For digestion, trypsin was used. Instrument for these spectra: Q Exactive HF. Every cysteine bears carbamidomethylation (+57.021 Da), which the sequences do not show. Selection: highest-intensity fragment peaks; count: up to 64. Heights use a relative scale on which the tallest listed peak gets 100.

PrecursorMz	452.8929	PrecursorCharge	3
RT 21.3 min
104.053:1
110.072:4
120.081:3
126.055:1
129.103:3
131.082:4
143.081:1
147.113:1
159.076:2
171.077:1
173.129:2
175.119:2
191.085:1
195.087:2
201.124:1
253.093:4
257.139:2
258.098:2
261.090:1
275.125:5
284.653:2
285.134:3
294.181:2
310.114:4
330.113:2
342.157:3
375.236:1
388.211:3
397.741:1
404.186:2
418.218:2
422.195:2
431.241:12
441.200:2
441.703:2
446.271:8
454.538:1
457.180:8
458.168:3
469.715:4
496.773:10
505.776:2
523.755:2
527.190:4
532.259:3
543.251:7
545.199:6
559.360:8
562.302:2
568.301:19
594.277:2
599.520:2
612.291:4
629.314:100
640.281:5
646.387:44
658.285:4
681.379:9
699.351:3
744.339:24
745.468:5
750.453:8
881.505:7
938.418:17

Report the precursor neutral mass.
1355.657 Da; that is (m/z − 1.00728) times 3.

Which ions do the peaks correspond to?
y1 +K = 147.113, y2 +F = 294.181, y3 +H = 431.241, y4 +H = 568.301, y4 2+ = 284.653, y5 +I = 681.379, y6 2+ +L = 397.741, y7 +S = 881.505, y8 2+ +E = 505.776, b9 2+ = 532.259, y1-H2O = 129.103, y8-H2O 2+ = 496.773, b3-NH3 = 330.113, b4-H2O = 458.168, b5-H2O = 545.199, b6-H2O = 658.285, int IHH = 388.211, int HHF = 422.195, imm M = 104.053, imm H = 110.072, imm F = 120.081

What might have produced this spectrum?
QSMESLIHHFK
Posterior probability: 90%
Next best: nothing close

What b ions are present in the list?
b9.

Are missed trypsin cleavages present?
Zero missed sites.

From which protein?
NADH dehydrogenase subunit 7 (PPAR00522_LOCUS17331, A0A7S0VKR5, Polytomella parva), residues 370 to 380.

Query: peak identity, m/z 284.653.
m/z 284.653 represents y4 2+, namely the last 4 residues (HHFK), charge 2+.